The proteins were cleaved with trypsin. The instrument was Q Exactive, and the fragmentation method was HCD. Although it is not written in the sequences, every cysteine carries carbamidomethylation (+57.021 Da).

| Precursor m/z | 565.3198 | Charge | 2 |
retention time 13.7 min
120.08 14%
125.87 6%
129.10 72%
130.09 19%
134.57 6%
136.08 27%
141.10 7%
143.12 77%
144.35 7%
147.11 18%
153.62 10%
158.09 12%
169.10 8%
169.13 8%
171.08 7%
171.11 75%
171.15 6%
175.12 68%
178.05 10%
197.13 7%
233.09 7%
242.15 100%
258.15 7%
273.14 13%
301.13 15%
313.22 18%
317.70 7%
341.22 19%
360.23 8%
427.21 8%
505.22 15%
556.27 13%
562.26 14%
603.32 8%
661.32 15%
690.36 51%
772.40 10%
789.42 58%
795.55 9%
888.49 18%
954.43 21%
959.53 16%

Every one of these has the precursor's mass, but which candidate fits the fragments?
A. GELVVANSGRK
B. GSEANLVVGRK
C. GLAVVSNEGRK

Candidate C, GLAVVSNEGRK. b and y ions that find a matching peak: 2 for A, 2 for B and 10 for C.

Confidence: 0.99
Fragment annotation: b3 at 242.15, a2 at 143.12, b2 at 171.11, y1-H2O at 129.10, y7 at 789.42, y6 at 690.36, y1-NH3 at 130.09, b4 at 341.22, a4 at 313.22, y8 at 888.49, y1 at 147.11, y9 at 959.53, y7-NH3 at 772.40, y3 at 360.23, y5 at 603.32